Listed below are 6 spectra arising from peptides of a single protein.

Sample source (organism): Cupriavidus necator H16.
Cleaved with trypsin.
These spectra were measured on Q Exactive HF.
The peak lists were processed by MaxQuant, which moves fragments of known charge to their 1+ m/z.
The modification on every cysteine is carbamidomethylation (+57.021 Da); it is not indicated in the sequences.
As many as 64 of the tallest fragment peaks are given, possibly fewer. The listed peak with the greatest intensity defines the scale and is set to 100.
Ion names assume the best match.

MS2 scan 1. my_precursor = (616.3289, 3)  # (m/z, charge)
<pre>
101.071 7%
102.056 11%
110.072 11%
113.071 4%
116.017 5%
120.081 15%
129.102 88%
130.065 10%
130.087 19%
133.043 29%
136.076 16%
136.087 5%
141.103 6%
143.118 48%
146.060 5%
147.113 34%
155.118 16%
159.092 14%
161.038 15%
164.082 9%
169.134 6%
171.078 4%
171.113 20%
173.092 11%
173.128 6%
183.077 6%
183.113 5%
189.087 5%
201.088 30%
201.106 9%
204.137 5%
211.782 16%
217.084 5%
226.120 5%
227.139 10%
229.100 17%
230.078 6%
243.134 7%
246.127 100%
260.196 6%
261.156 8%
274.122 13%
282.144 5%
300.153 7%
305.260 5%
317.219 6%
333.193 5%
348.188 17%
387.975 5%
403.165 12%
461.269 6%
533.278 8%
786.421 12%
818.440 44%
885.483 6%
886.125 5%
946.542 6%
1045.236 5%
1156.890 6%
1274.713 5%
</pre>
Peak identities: 101.071 -> immonium Q | 102.056 -> immonium E | 120.081 -> immonium F | 129.102 -> y_1-H2O | 130.087 -> y_1-NH3 | 133.043 -> a_1 | 147.113 -> y_1 | 246.127 -> a_2 | 260.196 -> y_2 | 274.122 -> b_2 | 282.144 -> internal-EAV-H2O | 300.153 -> internal-EAV | 317.219 -> y_3 | 403.165 -> b_3 | 818.440 -> y_7 | 946.542 -> y_8 | 1274.713 -> y_12
Candidates, best first:
  CLEAVAGSLKPFEQGLK [0.99]

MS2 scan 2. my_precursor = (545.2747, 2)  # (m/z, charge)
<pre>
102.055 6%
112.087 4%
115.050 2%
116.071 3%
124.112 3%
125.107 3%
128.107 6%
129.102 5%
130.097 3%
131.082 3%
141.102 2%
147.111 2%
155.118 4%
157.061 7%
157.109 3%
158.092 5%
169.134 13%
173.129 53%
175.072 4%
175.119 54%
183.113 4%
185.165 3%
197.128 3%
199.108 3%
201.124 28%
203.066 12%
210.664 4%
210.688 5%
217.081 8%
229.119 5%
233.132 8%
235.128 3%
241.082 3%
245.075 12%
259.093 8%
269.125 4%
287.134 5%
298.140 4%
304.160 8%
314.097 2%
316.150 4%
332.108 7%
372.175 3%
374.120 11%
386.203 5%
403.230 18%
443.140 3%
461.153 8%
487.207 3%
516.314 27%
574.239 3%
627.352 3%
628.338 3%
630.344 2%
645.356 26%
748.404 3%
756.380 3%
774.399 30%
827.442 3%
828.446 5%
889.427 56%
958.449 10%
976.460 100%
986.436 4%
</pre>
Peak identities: 102.055 -> immonium E | 112.087 -> immonium R-NH3 | 157.109 -> y_1-H2O | 158.092 -> y_1-NH3 | 173.129 -> a_2 | 175.072 -> internal-SD-CO | 175.119 -> y_1 | 183.113 -> b_2-H2O | 201.124 -> b_2 | 203.066 -> internal-SD | 217.081 -> internal-DE-CO | 229.119 -> internal-VE | 241.082 -> internal-EE-H2O | 245.075 -> internal-DE | 259.093 -> internal-EE | 287.134 -> y_2-NH3 | 298.140 -> b_3-H2O | 304.160 -> y_2 | 314.097 -> internal-SDE-H2O | 316.150 -> b_3 | 332.108 -> internal-SDE | 372.175 -> internal-EEI | 374.120 -> internal-DEE | 386.203 -> y_3-NH3 | 403.230 -> y_3 | 461.153 -> internal-SDEE | 487.207 -> internal-DEEI | 516.314 -> y_4 | 574.239 -> b_5 | 627.352 -> y_5-H2O | 645.356 -> y_5 | 774.399 -> y_6 | 889.427 -> y_7 | 958.449 -> y_8-H2O | 976.460 -> y_8
Candidates, best first:
  ISDEEIVER [0.99]

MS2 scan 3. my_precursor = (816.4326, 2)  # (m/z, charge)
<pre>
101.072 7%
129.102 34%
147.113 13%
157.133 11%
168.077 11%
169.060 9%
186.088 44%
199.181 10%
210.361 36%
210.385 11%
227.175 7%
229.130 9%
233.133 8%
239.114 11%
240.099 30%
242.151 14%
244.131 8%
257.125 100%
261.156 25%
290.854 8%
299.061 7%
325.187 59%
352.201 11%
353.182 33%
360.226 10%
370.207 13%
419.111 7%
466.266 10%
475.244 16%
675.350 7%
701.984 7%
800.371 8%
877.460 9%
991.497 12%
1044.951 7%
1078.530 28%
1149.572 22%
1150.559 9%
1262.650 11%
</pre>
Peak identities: 101.072 -> a_1 | 129.102 -> y_1-H2O | 147.113 -> y_1 | 168.077 -> b_2-H2O | 169.060 -> b_2-NH3 | 186.088 -> b_2 | 199.181 -> internal-IL-CO | 227.175 -> internal-IL | 229.130 -> a_3 | 239.114 -> b_3-H2O | 240.099 -> b_3-NH3 | 242.151 -> internal-GAI | 244.131 -> y_2-NH3 | 257.125 -> b_3 | 261.156 -> y_2 | 352.201 -> b_4-H2O | 353.182 -> b_4-NH3 | 360.226 -> y_3 | 370.207 -> b_4 | 466.266 -> b_5-NH3 | 475.244 -> y_4 | 877.460 -> y_8 | 991.497 -> y_9 | 1078.530 -> y_10 | 1149.572 -> y_11 | 1262.650 -> y_12
Candidates, best first:
  QGAILASNTSTLDVNK [0.99]

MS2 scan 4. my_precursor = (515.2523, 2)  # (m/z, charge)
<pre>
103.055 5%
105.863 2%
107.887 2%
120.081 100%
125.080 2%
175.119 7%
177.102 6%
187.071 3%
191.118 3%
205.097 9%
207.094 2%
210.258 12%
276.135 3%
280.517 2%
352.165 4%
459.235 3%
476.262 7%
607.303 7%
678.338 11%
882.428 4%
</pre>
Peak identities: 120.081 -> immonium F | 175.119 -> y_1 | 177.102 -> a_2 | 205.097 -> b_2 | 276.135 -> internal-GFA | 352.165 -> b_3 | 459.235 -> y_4-NH3 | 476.262 -> y_4 | 607.303 -> y_5 | 678.338 -> y_6 | 882.428 -> y_8
Candidates, best first:
  FGFAMGPFR [0.99]

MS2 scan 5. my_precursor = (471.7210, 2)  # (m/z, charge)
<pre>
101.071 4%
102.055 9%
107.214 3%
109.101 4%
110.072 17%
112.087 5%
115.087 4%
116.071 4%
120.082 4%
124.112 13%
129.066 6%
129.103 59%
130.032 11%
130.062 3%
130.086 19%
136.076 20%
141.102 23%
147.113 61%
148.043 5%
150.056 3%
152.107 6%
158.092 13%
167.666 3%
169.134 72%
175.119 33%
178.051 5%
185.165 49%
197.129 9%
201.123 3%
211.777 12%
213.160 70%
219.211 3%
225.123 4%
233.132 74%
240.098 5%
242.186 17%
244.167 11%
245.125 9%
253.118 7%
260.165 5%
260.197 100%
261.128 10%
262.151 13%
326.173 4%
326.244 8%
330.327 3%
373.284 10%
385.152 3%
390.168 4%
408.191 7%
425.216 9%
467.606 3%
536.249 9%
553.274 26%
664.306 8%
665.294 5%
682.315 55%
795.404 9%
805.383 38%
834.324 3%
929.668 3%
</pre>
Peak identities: 101.071 -> immonium Q | 102.055 -> immonium E | 112.087 -> immonium R-NH3 | 136.076 -> immonium Y | 158.092 -> y_1-NH3 | 175.119 -> y_1 | 197.129 -> b_2-CH4SO | 233.132 -> a_2 | 245.125 -> y_2-NH3 | 261.128 -> b_2 | 262.151 -> y_2 | 326.173 -> b_3-CH4SO | 390.168 -> b_3 | 408.191 -> y_3-NH3 | 425.216 -> y_3 | 536.249 -> y_4-NH3 | 553.274 -> y_4 | 664.306 -> y_5-H2O | 665.294 -> y_5-NH3 | 682.315 -> y_5 | 795.404 -> y_6
Candidates, best first:
  M(ox)IEQYSR [0.99]

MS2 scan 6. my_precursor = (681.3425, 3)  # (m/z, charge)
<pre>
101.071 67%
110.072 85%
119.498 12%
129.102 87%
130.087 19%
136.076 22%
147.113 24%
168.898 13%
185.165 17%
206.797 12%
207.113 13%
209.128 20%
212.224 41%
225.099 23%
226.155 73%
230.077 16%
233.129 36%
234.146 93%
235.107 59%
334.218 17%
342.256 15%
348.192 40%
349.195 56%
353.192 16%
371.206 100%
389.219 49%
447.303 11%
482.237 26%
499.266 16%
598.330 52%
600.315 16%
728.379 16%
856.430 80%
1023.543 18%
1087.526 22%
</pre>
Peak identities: 101.071 -> immonium Q | 110.072 -> immonium H | 129.102 -> y_1-H2O | 130.087 -> y_1-NH3 | 136.076 -> immonium Y | 147.113 -> y_1 | 209.128 -> b_2-NH3 | 225.099 -> internal-HS | 226.155 -> b_2 | 230.077 -> internal-ND | 234.146 -> y_2 | 353.192 -> y_3-H2O | 371.206 -> y_3 | 389.219 -> b_3 | 482.237 -> y_4-NH3 | 499.266 -> y_4 | 598.330 -> y_5 | 600.315 -> b_5 | 728.379 -> b_6 | 856.430 -> b_7 | 1087.526 -> y_9
Candidates, best first:
  KPYPNQQVNDM(ox)IVQHSK [0.98]

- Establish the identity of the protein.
  3-hydroxyacyl-CoA dehydrogenase (H16_A1526, Q0KBG3).

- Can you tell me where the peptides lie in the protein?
  CLEAVAGSLKPFEQGLK (233-249), QGAILASNTSTLDVNK (399-414), MIEQYSR (481-487), FGFAMGPFR (509-517), KPYPNQQVNDMIVQHSK (573-589), ISDEEIVER (598-606).

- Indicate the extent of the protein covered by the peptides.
  The peptides include 75 of the 693 residues of the protein (11%).